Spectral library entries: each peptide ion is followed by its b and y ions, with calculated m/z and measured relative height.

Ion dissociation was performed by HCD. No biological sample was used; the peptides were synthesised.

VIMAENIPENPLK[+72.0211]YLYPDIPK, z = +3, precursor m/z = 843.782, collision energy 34
mz:147.113 ab:999 <y1>
mz:213.160 ab:326 <b2>
mz:244.166 ab:955 <y2>
mz:569.329 ab:855 <y5>
mz:658.323 ab:185 <b6>
mz:732.393 ab:342 <y6>
mz:771.407 ab:543 <b7>
mz:845.477 ab:347 <y7>
mz:1008.540 ab:488 <y8>
mz:1208.656 ab:277 <y9>

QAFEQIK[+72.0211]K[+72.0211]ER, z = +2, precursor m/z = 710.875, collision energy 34
mz:175.119 ab:559 <y1>
mz:200.103 ab:232 <b2>
mz:304.162 ab:206 <y2>
mz:347.171 ab:154 <b3>
mz:476.214 ab:55 <b4>
mz:504.278 ab:478 <y3>
mz:704.394 ab:999 <y4>
mz:817.478 ab:560 <y5>
mz:945.536 ab:679 <y6>
mz:1074.579 ab:592 <y7>
mz:1221.647 ab:974 <y8>
mz:1292.684 ab:168 <y9>

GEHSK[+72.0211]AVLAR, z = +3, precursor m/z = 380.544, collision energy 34
mz:175.119 ab:584 <y1>
mz:180.124 ab:12 <y3^2>
mz:187.071 ab:11 <b2>
mz:246.156 ab:391 <y2>
mz:306.143 ab:54 <b5^2>
mz:324.130 ab:230 <b3>
mz:341.661 ab:20 <b6^2>
mz:359.240 ab:999 <y3>
mz:411.162 ab:141 <b4>
mz:458.309 ab:369 <y4>
mz:477.280 ab:5 <y8^2>
mz:529.346 ab:183 <y5>
mz:611.278 ab:167 <b5>
mz:682.315 ab:200 <b6>
mz:729.462 ab:12 <y6>
mz:781.384 ab:20 <b7>
mz:816.494 ab:17 <y7>

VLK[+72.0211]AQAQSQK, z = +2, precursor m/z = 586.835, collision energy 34
mz:213.160 ab:330 <b2>
mz:362.203 ab:157 <y3>
mz:480.759 ab:167 <y8^2>
mz:561.299 ab:184 <y5>
mz:689.358 ab:183 <y6>
mz:760.395 ab:544 <y7>
mz:960.511 ab:999 <y8>

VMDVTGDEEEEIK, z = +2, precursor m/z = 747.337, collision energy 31
mz:147.113 ab:420 <y1>
mz:231.116 ab:374 <b2>
mz:260.197 ab:999 <y2>
mz:346.143 ab:603 <b3>
mz:389.239 ab:27 <y3>
mz:446.201 ab:85 <y7^2>
mz:518.282 ab:54 <y4>
mz:525.235 ab:9 <y9^2>
mz:546.259 ab:17 <b5>
mz:574.770 ab:22 <y10^2>
mz:647.325 ab:29 <y5>
mz:776.367 ab:65 <y6>
mz:891.394 ab:52 <y7>
mz:948.416 ab:180 <y8>
mz:976.393 ab:5 <b9>
mz:1049.463 ab:347 <y9>
mz:1105.435 ab:3 <b10>
mz:1148.532 ab:94 <y10>
mz:1263.559 ab:245 <y11>
mz:1394.599 ab:35 <y12>

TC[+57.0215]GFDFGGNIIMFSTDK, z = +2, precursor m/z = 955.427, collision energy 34
mz:147.113 ab:290 <y1>
mz:262.086 ab:785 <b2>
mz:262.140 ab:209 <y2>
mz:319.107 ab:603 <b3>
mz:363.187 ab:227 <y3>
mz:450.219 ab:768 <y4>
mz:581.202 ab:170 <b5>
mz:597.288 ab:831 <y5>
mz:728.328 ab:999 <y6>
mz:841.412 ab:597 <y7>
mz:954.496 ab:229 <y8>
mz:1125.561 ab:321 <y10>
mz:1182.582 ab:698 <y11>
mz:1329.651 ab:355 <y12>
mz:1444.678 ab:347 <y13>
mz:1648.768 ab:219 <y15>

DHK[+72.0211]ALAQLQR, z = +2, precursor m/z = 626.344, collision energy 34
mz:175.119 ab:193 <y1>
mz:253.093 ab:926 <b2>
mz:303.178 ab:45 <y2>
mz:416.262 ab:73 <y3>
mz:453.209 ab:490 <b3>
mz:524.246 ab:164 <b4>
mz:544.320 ab:112 <y4>
mz:568.830 ab:144 <y9^2>
mz:615.357 ab:316 <y5>
mz:637.330 ab:63 <b5>
mz:708.367 ab:20 <b6>
mz:728.441 ab:390 <y6>
mz:799.478 ab:999 <y7>
mz:836.426 ab:31 <b7>
mz:949.510 ab:15 <b8>
mz:999.595 ab:846 <y8>

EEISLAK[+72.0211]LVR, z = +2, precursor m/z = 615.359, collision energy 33
mz:175.119 ab:180 <y1>
mz:259.092 ab:389 <b2>
mz:274.187 ab:97 <y2>
mz:329.716 ab:13 <y5^2>
mz:372.177 ab:21 <b3>
mz:386.258 ab:25 <y6^2>
mz:387.271 ab:131 <y3>
mz:459.209 ab:20 <b4>
mz:486.316 ab:10 <y8^2>
mz:572.293 ab:6 <b5>
mz:587.388 ab:250 <y4>
mz:658.425 ab:699 <y5>
mz:771.509 ab:333 <y6>
mz:858.541 ab:999 <y7>
mz:971.625 ab:344 <y8>
mz:1100.667 ab:8 <y9>

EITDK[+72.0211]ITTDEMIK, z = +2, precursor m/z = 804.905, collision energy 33
mz:147.113 ab:193 <y1>
mz:243.134 ab:188 <b2>
mz:260.197 ab:141 <y2>
mz:344.182 ab:29 <b3>
mz:391.237 ab:130 <y3>
mz:459.209 ab:30 <b4>
mz:520.280 ab:202 <y4>
mz:575.805 ab:35 <y9^2>
mz:635.307 ab:126 <y5>
mz:659.325 ab:85 <b5>
mz:736.355 ab:205 <y6>
mz:772.409 ab:29 <b6>
mz:837.402 ab:999 <y7>
mz:950.486 ab:601 <y8>
mz:1150.602 ab:202 <y9>
mz:1265.629 ab:192 <y10>
mz:1366.677 ab:298 <y11>

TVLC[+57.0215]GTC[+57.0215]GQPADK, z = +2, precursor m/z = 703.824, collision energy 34
mz:147.113 ab:131 <y1>
mz:201.123 ab:753 <b2>
mz:262.140 ab:158 <y2>
mz:314.207 ab:133 <b3>
mz:333.177 ab:73 <y3>
mz:388.174 ab:22 <y7^2>
mz:430.230 ab:999 <y4>
mz:547.224 ab:109 <y10^2>
mz:558.288 ab:29 <y5>
mz:603.766 ab:28 <y11^2>
mz:615.310 ab:168 <y6>
mz:775.340 ab:209 <y7>
mz:876.388 ab:129 <y8>
mz:933.409 ab:634 <y9>
mz:1093.440 ab:412 <y10>
mz:1206.524 ab:301 <y11>

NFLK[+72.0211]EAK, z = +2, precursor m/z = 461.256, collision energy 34
mz:147.113 ab:201 <y1>
mz:218.150 ab:400 <y2>
mz:262.119 ab:185 <b2>
mz:330.700 ab:41 <y5^2>
mz:347.193 ab:290 <y3>
mz:375.203 ab:90 <b3>
mz:404.234 ab:27 <y6^2>
mz:547.309 ab:999 <y4>
mz:660.393 ab:933 <y5>
mz:807.461 ab:138 <y6>

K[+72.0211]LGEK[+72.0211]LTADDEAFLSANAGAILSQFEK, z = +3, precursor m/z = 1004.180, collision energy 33
mz:147.113 ab:198 <y1>
mz:276.155 ab:149 <y2>
mz:314.207 ab:203 <b2>
mz:371.229 ab:167 <b3>
mz:423.224 ab:383 <y3>
mz:457.763 ab:131 <b7^2>
mz:500.271 ab:291 <b4>
mz:550.795 ab:59 <b9^2>
mz:551.282 ab:233 <y4>
mz:638.314 ab:926 <y5>
mz:672.830 ab:254 <b11^2>
mz:700.388 ab:321 <b5>
mz:708.349 ab:223 <b12^2>
mz:751.398 ab:703 <y6>
mz:781.883 ab:49 <b13^2>
mz:813.472 ab:483 <b6>
mz:864.483 ab:402 <y7>
mz:914.519 ab:200 <b7>
mz:935.520 ab:183 <y8>
mz:985.556 ab:206 <b8>
mz:992.541 ab:999 <y9>
mz:1010.000 ab:67 <b18^2>
mz:1063.578 ab:363 <y10>
mz:1100.583 ab:247 <b9>
mz:1177.621 ab:464 <y11>
mz:1215.610 ab:259 <b10>
mz:1248.658 ab:281 <y12>
mz:1320.656 ab:69 <y24^2>
mz:1335.690 ab:480 <y13>
mz:1344.653 ab:204 <b11>
mz:1415.690 ab:478 <b12>
mz:1448.774 ab:188 <y14>
mz:1562.758 ab:96 <b13>
mz:1595.843 ab:52 <y15>